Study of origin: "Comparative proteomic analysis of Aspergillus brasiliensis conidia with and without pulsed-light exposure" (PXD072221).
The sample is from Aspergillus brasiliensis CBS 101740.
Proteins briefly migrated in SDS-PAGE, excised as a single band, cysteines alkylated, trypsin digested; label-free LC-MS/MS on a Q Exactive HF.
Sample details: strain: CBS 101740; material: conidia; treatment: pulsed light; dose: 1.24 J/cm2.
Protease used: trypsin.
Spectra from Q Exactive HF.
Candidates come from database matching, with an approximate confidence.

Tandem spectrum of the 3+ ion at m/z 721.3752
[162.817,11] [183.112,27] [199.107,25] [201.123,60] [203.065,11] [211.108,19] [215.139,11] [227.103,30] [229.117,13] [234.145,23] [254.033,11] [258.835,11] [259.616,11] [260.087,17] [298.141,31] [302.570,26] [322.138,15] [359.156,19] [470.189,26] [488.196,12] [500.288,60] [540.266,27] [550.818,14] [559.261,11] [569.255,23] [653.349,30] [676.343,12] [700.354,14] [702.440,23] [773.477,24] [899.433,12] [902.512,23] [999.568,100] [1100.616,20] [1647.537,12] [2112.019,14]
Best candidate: EVSDGVIAAGYTPEALEILSK, fairly confident
Modifications: none | Formula: C96H156N22O34 | Theoretical neutral mass: 2161.1154 Da | Mass error: -5.4 ppm | Matched intensity: 81% | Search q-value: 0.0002 | Taxon: Aspergillus brasiliensis | Residues whose order the peaks leave open: E1-V2, S3-G5, V6-I7, A8-G10, L16-L19, S20-K21
Identified fragments:
int TP	199.107
a(2)	201.123
int SD	203.065
b(2)-H2O	211.108
int PE	227.103
b(2)	229.117
y(2)	234.145
int SDG	260.087
b(3)-H2O	298.141
int GYT	322.138
int VSDG	359.156
b(5)-H2O	470.189
b(5)	488.196
y(9)++	500.288
int PEALE	540.266
y(10)++	550.818
b(6)-H2O	569.255
int PEALEI	653.349
b(7)	700.354
y(6)	702.440
y(7)	773.477
b(10)	899.433
y(8)	902.512
y(9)	999.568
y(10)	1100.616